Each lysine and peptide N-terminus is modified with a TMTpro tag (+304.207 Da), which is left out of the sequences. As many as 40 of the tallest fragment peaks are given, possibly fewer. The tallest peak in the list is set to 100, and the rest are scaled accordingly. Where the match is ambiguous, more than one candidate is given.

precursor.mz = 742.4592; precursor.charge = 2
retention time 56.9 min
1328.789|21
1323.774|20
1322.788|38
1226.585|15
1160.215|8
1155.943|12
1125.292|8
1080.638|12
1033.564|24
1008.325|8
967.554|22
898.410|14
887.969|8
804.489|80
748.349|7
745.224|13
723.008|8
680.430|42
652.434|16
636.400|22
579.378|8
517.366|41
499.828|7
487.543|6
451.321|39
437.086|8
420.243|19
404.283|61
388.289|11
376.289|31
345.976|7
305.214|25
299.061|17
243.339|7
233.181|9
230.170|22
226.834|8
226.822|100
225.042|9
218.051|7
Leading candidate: VIYPAGQK
Chance of being right: 99%
Modifications: only the fixed ones
Molecular formula: C57[13C]14H116N12[15N]4O17
Precursor mass error: -1.1 ppm
Matched intensity: 48%
Bonds covered: 6 of 7
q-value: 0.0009
Residues whose order the peaks leave open: P4-A5
What each peak is: 305.21 -> cleaved tag | 376.29 -> a1 | 404.28 -> b1 | 451.32 -> y1 | 517.37 -> b2 | 579.38 -> y2 | 636.40 -> y3 | 652.43 -> a3 | 680.43 -> b3 | 804.49 -> y5 | 967.55 -> y6 | 1080.64 -> y7

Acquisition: The peptides result from digestion with trypsin. Measurements were performed with Orbitrap Fusion Lumos as the instrument.